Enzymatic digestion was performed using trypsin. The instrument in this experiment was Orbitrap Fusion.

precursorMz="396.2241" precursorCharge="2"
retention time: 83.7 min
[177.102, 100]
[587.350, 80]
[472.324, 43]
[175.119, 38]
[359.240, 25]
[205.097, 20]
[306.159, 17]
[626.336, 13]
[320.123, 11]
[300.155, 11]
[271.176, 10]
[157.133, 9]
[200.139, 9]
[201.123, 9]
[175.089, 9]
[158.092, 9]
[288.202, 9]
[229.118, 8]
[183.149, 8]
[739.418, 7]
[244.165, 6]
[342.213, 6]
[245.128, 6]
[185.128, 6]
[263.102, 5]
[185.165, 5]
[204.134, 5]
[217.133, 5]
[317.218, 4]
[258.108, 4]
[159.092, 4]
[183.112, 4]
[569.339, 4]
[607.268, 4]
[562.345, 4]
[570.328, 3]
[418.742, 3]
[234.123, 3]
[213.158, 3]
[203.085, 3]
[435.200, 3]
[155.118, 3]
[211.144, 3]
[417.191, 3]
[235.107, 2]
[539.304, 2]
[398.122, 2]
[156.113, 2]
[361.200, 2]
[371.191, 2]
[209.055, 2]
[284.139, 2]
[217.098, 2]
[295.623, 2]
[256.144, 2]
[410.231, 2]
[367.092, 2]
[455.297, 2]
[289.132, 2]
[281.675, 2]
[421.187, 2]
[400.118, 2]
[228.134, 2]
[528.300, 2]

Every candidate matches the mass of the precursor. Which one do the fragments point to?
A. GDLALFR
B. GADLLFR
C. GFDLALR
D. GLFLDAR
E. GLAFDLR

Answer: C
Compare the matched b and y ions: 1 for A, 1 for B, 7 for C, 1 for D and 2 for E.

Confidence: 0.99
What each peak is: int. LA-CO (157.133), y1-NH3+ (158.092), y1+ (175.119), a2+ (177.102), int. LA (185.128), int. DL-CO (201.123), b2+ (205.097), int. DL (229.118), int. FD-CO (235.107), int. FD (263.102), y2-NH3+ (271.176), y2+ (288.202), int. DLA (300.155), b3+ (320.123), y3-NH3+ (342.213), y3+ (359.240), y4-NH3+ (455.297), y4+ (472.324), y5-H2O+ (569.339), y5-NH3+ (570.328), y5+ (587.350)